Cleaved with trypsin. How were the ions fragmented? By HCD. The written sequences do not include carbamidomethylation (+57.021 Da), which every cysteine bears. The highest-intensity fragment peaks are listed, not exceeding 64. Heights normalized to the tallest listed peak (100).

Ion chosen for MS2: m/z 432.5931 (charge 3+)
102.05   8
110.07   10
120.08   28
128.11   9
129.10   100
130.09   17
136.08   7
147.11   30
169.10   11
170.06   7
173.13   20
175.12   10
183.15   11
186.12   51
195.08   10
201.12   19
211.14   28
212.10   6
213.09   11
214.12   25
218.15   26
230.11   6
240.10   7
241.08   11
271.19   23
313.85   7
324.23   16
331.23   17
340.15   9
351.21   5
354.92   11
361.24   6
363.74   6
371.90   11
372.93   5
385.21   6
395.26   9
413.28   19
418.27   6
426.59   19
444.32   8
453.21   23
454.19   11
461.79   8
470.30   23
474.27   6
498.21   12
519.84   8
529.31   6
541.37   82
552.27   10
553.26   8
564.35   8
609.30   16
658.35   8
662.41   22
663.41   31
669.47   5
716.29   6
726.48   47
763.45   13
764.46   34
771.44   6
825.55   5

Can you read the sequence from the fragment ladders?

Precursor m/z 432.5931 at 3+ works out to 1294.757 Da neutral mass.

Beginning at water plus a proton (19.018), read the y ions from the C-terminus:
y1 147.11: +128.09 = K
y2 218.15: +71.04 = A
y3 331.23: +113.08 = L/I
y4 444.32: +113.09 = L/I
y5 541.37: +97.05 = P
y6 669.47: +128.10 = K
y7 726.48: +57.01 = G
y8 825.55: +99.07 = V
From the last y ion to the whole peptide (MH+): 470.21 = an open gap

The steps fix (470.21 Da)VGKPLLAK, where a mass stands for residues that they leave open. L stands for leucine or isoleucine, which have the same mass.

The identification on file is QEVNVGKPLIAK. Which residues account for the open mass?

- QEVN: calculated 470.213, observed 470.21
Its calculated mass is 1294.761 Da, and the precursor gives 1294.757.

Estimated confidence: almost certain
What each peak is:
* 147.11 = y1
* 218.15 = y2
* 331.23 = y3
* 444.32 = y4
* 541.37 = y5
* 271.19 = y5^2
* 669.47 = y6
* 726.48 = y7
* 363.74 = y7^2
* 825.55 = y8
* 413.28 = y8^2
* 470.30 = y9^2
* 519.84 = y10^2
* 129.10 = y1-H2O
* 130.09 = y1-NH3
* 201.12 = y2-NH3
* 461.79 = y9-NH3^2
* 240.10 = b2-H2O
* 241.08 = b2-NH3
* 340.15 = b3-NH3
* 453.21 = b4-H2O
* 454.19 = b4-NH3
* 552.27 = b5-H2O
* 553.26 = b5-NH3
* 609.30 = b6-H2O
* 474.27 = b9-H2O^2
* 230.11 = a2
* 426.59 = prec-H2O^3
* 183.15 = internal PL-CO
* 186.12 = internal GK
* 211.14 = internal PL
* 214.12 = internal VN
* 324.23 = internal PLI
* 395.26 = internal PLIA
* 102.05 = E immonium